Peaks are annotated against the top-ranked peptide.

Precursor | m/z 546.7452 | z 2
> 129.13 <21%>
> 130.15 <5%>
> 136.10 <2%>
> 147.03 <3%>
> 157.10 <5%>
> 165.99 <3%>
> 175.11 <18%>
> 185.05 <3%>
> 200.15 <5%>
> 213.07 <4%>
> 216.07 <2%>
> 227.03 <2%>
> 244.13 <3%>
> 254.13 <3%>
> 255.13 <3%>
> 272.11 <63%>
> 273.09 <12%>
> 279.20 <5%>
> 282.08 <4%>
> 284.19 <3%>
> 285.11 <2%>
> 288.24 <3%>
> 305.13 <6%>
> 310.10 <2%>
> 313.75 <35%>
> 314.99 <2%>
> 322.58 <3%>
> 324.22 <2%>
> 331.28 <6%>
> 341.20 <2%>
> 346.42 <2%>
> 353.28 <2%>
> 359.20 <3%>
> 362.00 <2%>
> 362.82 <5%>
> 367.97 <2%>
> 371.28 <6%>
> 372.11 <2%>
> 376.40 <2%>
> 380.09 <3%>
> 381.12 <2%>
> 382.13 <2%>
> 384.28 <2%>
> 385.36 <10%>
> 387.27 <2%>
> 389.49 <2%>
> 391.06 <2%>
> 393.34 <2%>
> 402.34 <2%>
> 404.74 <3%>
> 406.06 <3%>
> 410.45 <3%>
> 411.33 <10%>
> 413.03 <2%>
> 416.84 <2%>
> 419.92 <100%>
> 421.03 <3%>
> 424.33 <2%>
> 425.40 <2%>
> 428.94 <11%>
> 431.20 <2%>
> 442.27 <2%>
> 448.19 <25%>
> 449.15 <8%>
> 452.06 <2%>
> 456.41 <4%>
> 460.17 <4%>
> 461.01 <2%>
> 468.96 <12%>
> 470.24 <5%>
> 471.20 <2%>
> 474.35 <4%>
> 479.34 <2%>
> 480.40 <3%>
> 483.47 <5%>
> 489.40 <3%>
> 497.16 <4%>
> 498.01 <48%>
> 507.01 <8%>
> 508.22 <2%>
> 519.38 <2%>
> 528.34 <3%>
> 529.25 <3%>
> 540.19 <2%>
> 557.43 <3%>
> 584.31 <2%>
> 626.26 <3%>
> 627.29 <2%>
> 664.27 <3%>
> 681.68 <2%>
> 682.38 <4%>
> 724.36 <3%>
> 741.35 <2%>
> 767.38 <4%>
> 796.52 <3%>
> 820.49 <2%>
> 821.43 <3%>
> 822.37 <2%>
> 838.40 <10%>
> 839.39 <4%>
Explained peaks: y1+ +R 175.11; y2+ +R 331.28; y3+ +E 460.17; y5+ +S(+79.97)P 724.36; y7++ +PD 468.96; b3+ +GVP 254.13; y5-H3PO4+ 626.26; y5-H3PO4++ 313.75; y6-H3PO4+ 741.35; y7-H3PO4+ 838.40; y7-H3PO4++ 419.92; b7-H3PO4+ 664.27; b8-H3PO4+ 820.49; a2+ 129.13; prec-H3PO4++ 498.01
Rank 1: GVPDS(+79.97)PERR
ID confidence: high
Modifications: phosphorylation on S5
Monoisotopic mass: 1091.4761 Da
Matched intensity: 42%
From protein: Glutamate decarboxylase 1 (Gad1, P48318)

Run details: This one is from Mus musculus. Spectra from Orbitrap Fusion Lumos. Fragment masses are of low resolution, good to about 0.5 m/z.